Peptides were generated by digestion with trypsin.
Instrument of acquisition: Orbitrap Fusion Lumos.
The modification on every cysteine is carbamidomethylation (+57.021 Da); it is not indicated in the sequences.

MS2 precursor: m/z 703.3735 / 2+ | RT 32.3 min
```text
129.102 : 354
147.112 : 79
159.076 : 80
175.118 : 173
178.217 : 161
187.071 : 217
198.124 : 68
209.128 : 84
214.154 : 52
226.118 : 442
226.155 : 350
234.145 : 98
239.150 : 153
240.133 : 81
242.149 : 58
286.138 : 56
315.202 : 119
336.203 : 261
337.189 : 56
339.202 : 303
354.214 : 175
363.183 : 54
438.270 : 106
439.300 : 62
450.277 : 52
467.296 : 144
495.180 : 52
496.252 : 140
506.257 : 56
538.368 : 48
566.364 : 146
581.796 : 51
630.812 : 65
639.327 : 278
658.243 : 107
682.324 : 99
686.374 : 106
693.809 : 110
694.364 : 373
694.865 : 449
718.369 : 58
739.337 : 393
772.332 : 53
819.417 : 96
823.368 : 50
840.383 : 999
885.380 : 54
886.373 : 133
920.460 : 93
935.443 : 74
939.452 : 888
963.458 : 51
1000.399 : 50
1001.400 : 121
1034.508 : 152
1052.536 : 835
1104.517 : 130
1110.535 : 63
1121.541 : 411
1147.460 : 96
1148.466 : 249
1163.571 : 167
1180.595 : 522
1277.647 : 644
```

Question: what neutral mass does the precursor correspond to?
From (m/z − 1.00728) × 2 we get 1404.732 Da.

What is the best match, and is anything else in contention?
KPQLVTGGESFSR 99%

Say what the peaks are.
- 159.076: TG internal
- 175.118: y1
- 187.071: GE internal
- 198.124: PQ-CO internal
- 209.128: b2-NH3
- 214.154: QL-CO internal
- 226.118: PQ internal
- 226.155: b2
- 242.149: QL internal
- 336.203: b3-H2O
- 337.189: b3-NH3
- 339.202: PQL internal
- 354.214: b3
- 438.270: PQLV internal
- 439.300: a4
- 467.296: b4
- 496.252: y4
- 538.368: a5
- 566.364: b5
- 581.796: y11-H2O 2+
- 630.812: y12-NH3 2+
- 639.327: y12 2+
- 694.364: prec-H2O 2+
- 694.865: prec-NH3 2+
- 739.337: y7
- 840.383: y8
- 939.452: y9
- 1052.536: y10
- 1163.571: y11-NH3
- 1180.595: y11
- 1277.647: y12
Likely interfering peptide: QDGPMPKPHSVSLNDTETR, 3+, precursor 703.67. Ions: y4 506.257, y8 935.443, y9 1034.508, y10 1121.541